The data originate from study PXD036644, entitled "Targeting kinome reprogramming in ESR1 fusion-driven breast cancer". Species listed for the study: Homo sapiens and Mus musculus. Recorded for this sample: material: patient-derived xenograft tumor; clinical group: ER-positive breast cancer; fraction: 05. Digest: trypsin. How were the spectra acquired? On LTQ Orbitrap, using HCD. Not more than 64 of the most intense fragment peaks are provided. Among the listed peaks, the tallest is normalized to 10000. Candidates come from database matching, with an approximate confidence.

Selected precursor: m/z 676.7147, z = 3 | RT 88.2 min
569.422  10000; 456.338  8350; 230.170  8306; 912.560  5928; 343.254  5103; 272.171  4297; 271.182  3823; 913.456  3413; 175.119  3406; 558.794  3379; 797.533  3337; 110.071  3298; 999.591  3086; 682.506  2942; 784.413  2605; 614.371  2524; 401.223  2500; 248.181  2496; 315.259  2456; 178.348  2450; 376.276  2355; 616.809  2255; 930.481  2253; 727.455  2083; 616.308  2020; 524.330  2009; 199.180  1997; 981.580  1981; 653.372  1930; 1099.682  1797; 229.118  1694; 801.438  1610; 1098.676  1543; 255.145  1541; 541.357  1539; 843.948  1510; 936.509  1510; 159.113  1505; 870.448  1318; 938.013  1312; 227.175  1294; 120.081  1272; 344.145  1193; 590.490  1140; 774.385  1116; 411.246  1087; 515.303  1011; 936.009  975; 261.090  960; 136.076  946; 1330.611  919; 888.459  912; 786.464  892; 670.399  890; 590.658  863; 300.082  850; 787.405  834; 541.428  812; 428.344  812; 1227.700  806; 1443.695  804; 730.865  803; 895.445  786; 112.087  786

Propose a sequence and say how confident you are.
1) [TMT6plex]-LLILDDSVEMEIRPR	99%

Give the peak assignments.
| m/z | ion |
|---|---|
| 175.119 | y1+ |
| 272.171 | y2+ |
| 541.357 | y4+ |
| 271.182 | y4++ |
| 670.399 | y5+ |
| 801.438 | y6+ |
| 401.223 | y6++ |
| 930.481 | y7+ |
| 558.794 | y9++ |
| 616.308 | y10++ |
| 343.254 | b1+ |
| 456.338 | b2+ |
| 569.422 | b3+ |
| 682.506 | b4+ |
| 797.533 | b5+ |
| 912.560 | b6+ |
| 999.591 | b7+ |
| 1227.700 | b9+ |
| 255.145 | y2-NH3+ |
| 411.246 | y3-NH3+ |
| 524.330 | y4-NH3+ |
| 653.372 | y5-NH3+ |
| 784.413 | y6-NH3+ |
| 913.456 | y7-NH3+ |
| 981.580 | b7-H2O+ |
| 315.259 | a1+ |
| 428.344 | a2+ |
| 541.428 | a3+ |
| 199.180 | internal-LI-CO |
| 227.175 | internal-LI |
| 229.118 | internal-LD |
| 261.090 | internal-EM |
| 344.145 | internal-LDD |
| 112.087 | immonium R-NH3 |
| 230.170 | whole tag |
| 616.809 | y10++ iso1 |

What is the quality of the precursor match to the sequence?
Calculation gives m/z 676.7169, hence an error of -3.2 ppm.

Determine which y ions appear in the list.
y1, y2, y4, y5, y6, y7, y9 and y10.